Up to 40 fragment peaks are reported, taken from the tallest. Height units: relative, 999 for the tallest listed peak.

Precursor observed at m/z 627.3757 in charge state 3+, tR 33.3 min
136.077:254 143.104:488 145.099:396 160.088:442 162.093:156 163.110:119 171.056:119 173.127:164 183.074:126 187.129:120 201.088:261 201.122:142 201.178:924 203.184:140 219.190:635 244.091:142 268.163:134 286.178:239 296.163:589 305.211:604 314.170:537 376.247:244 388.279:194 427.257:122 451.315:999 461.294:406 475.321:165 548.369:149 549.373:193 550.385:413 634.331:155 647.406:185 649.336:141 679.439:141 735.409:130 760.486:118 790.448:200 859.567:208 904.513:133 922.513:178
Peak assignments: y1 (451.32); y2 (550.39); y3 (679.44); y5 (922.51); b2 (201.09); b3 (314.17); b4 (427.26); b5 (859.57); y4-NH3 (790.45); y5-H2O (904.51); b2-H2O (183.07); b3-H2O (296.16); a3 (286.18); K[iTRAQ8plex]VD internal (647.41); LK[iTRAQ8plex]VD internal (760.49); intact tag (305.21)
Proposed peptide: [Acetyl]-ASLLK[iTRAQ8plex]VDQEVK[iTRAQ8plex]
Confidence in the match: high
Matched intensity: 45%
Bond coverage: 8 of 10
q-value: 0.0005
Source protein: Proteasome activator complex subunit 3 (Psme3, P61290)
Protein positions: 2-12
Organism: Mus musculus
Precursor neutral mass: 1879.105 Da

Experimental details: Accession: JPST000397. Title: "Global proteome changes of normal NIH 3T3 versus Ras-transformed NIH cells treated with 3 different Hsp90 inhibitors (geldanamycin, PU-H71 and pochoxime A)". The biological material was derived from Mus musculus. Sample details: material: cultured fibroblast cells; time: 24 h treatment; medium: DMEM with 10% fetal bovine serum; mixed in run: normal NIH-3T3 and Ras-transformed NIH-3T3 cells treated with vehicle (DMSO), geldanamycin, PU-H71 or pochoxime A. The enzyme used for digestion was trypsin. These spectra were measured on TripleTOF 5600.